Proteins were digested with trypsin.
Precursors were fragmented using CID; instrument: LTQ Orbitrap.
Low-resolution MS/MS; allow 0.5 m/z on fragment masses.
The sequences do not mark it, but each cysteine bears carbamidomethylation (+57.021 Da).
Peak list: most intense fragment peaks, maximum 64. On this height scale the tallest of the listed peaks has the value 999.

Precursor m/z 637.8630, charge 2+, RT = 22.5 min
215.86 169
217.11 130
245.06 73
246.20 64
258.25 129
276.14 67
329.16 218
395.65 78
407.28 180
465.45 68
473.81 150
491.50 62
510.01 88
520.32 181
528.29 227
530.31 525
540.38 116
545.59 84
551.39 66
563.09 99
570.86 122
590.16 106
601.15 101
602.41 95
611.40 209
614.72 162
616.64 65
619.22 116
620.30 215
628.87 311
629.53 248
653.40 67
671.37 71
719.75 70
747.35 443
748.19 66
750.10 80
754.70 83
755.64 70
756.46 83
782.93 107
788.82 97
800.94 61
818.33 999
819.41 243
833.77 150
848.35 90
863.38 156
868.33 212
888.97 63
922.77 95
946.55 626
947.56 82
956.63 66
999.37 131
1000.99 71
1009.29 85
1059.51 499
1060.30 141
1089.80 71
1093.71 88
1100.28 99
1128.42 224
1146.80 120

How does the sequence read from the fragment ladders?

The precursor sits at m/z 637.8630 with charge 2+, so the neutral mass is 1273.711 Da.

The y series is read from the C-terminus and starts from water plus a proton (19.018):
y2 276.14: +257.12 = possibly A + W, or C(+57.02) + P, or E + K/Q, or R + T
y3 407.28: +131.14 = M
y4 520.32: +113.04 = L/I
y6 747.35: +227.03 = possibly A + R, or K/Q + V, or L/I + N
y7 818.33: +70.98 = A
y8 946.55: +128.22 = K/Q
y9 1059.51: +112.96 = L/I
Last y ion to whole peptide (MH+): 215.21 = possibly K/Q + S, or N + T

b series read N-terminus first; origin at a proton (1.007):
b2 215.86: +214.85 = possibly K/Q + S, or N + T
b3 329.16: +113.30 = L/I
b5 528.29: +199.13 = possibly A + K/Q
b ion 868.33: +340.04 = a gap of unknown composition
b ion 999.37: +131.04 = M
b ion 1128.42: +129.05 = E
Last b -> MH+ - H2O (whole peptide): 128.29 = K/Q

That gives {214.85}L(K/Q)A{227.03}LME(K/Q); these steps do not settle the rest. Read L as L or I.

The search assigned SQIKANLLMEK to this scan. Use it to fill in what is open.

- SQ: calculated 215.091, observed 214.85
- NL: calculated 227.127, observed 227.03
The whole peptide comes to 1273.706 Da, against 1273.711 measured.

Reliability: 99%
Explained peaks:
| m/z | ion |
|---|---|
| 818.33 | y7 |
| 946.55 | y8 |
| 530.31 | y9^2 |
| 1059.51 | y9 |
| 747.35 | y6 |
| 628.87 | prec-H2O^2 |
| 819.41 | y7+i |
| 528.29 | b5 |
| 1128.42 | b10 |
| 329.16 | b3 |
| 868.33 | b8 |
| 520.32 | y4 |
| 407.28 | y3 |
| 215.86 | b2 |
| 473.81 | y8^2 |
| 999.37 | b9 |
| 947.56 | y8+i |
| 276.14 | y2 |
| 748.19 | y6+i |